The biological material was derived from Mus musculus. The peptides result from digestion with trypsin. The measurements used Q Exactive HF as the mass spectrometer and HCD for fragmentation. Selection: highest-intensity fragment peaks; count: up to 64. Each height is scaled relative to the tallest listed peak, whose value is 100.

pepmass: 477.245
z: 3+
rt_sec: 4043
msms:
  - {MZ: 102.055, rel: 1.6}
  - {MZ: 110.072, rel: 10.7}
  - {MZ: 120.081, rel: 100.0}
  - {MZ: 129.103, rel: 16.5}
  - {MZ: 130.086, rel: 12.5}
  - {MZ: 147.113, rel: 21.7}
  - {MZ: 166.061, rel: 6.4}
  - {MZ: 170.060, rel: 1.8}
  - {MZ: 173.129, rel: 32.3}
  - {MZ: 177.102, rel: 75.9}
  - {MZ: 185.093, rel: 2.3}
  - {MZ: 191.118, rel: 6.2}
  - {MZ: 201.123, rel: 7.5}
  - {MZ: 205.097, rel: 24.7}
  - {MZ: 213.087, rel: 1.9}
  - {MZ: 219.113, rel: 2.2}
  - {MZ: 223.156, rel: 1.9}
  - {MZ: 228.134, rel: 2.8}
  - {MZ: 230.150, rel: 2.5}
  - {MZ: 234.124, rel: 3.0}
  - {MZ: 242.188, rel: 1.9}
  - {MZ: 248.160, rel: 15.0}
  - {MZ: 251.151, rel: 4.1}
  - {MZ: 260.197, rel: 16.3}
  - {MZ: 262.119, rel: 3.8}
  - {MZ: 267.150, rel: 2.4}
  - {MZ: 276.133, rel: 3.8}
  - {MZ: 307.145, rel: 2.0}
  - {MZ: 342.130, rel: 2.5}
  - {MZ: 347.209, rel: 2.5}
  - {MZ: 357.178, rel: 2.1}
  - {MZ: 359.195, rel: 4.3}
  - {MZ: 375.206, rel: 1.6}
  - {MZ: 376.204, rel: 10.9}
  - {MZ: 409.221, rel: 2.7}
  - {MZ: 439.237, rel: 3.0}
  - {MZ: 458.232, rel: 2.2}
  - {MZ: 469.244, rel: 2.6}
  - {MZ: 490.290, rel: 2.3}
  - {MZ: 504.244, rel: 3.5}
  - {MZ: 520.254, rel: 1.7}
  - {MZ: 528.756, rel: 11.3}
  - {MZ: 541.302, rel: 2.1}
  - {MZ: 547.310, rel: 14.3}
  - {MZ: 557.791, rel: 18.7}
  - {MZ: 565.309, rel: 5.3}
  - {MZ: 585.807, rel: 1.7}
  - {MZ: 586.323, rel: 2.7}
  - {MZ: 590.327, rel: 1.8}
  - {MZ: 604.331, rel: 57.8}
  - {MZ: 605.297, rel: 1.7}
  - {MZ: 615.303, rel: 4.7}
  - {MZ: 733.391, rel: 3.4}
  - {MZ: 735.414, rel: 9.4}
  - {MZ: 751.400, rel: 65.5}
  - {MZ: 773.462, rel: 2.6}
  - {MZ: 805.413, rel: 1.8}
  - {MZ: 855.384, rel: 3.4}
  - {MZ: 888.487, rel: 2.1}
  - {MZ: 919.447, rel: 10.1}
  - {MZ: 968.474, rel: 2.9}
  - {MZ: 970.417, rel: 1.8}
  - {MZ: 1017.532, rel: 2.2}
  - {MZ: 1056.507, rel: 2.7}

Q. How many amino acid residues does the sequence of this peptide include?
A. It contains 12 residues.

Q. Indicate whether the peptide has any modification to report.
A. None.

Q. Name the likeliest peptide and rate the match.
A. SLDPEDIRDELK
Confidence: confident

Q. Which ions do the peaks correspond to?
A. 147.113 -> y1 +K | 260.197 -> y2 +L | 888.487 -> y7 | 1017.532 -> y8 +E | 557.791 -> y9++ +P | 615.303 -> y10++ +D | 201.123 -> b2 +SL | 129.103 -> y1-H2O | 130.086 -> y1-NH3 | 242.188 -> y2-H2O | 173.129 -> a2 | 102.055 -> imm E

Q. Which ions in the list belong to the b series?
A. b2.

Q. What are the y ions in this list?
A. y1, y2, y7, y8, y9 and y10.